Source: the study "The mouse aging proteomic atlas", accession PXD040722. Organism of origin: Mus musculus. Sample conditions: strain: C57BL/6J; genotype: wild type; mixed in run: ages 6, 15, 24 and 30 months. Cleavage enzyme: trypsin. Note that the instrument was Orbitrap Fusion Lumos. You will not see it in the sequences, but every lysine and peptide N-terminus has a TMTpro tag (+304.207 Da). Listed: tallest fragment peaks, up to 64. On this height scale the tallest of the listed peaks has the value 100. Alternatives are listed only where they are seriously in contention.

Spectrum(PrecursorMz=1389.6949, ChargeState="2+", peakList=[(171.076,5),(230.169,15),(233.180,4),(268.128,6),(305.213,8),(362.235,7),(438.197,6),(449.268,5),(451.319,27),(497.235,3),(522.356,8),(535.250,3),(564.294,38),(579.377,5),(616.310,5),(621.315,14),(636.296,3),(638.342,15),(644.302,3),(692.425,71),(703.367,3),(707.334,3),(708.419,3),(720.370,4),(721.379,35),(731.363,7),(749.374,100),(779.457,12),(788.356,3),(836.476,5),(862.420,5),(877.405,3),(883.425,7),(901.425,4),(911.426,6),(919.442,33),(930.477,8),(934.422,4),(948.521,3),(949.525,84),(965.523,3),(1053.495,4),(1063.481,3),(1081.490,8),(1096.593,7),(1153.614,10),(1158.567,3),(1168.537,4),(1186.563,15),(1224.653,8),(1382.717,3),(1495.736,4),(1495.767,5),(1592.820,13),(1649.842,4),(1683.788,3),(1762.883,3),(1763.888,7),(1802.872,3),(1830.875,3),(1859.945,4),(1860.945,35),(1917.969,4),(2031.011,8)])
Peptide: GSDGQP[Oxidation]GPP[Oxidation]GPP[Oxidation]GTAGFP[Oxidation]GSP[Oxidation]GAK
Match probability: 0.90
Formula: C107[13C]14H186N28[15N]4O42; Error: -0.0 ppm; Explained intensity: 77%; Backbone bonds with an ion: 22 of 23; From protein: Collagen alpha-1(III) chain (Col3a1, P08121); Taxon: Mus musculus; Precursor neutral mass: 2777.375 Da; Order not shown by the fragments: G13-T14
Annotation:
451.319	y1
522.356	y2
579.377	y3
692.425	y4
779.457	y5
836.476	y6
949.525	y7
1096.593	y8
1153.614	y9
1224.653	y10
1382.717	y12
1495.767	y13
1592.820	y14
1649.842	y15
1762.883	y16
1859.945	y17
930.477	y17++
362.235	b1
449.268	b2
564.294	b3
621.315	b4
749.374	b5
862.420	b6
919.442	b7
1186.563	b10
731.363	b5-H2O
901.425	b7-H2O
721.379	a5
1158.567	a10
171.076	int. P[Oxidation]G
268.128	int. P[Oxidation]GP
438.197	int. P[Oxidation]GPP[Oxidation]G
497.235	int. PP[Oxidation]GTAG
535.250	int. P[Oxidation]GPP[Oxidation]GP
305.213	whole tag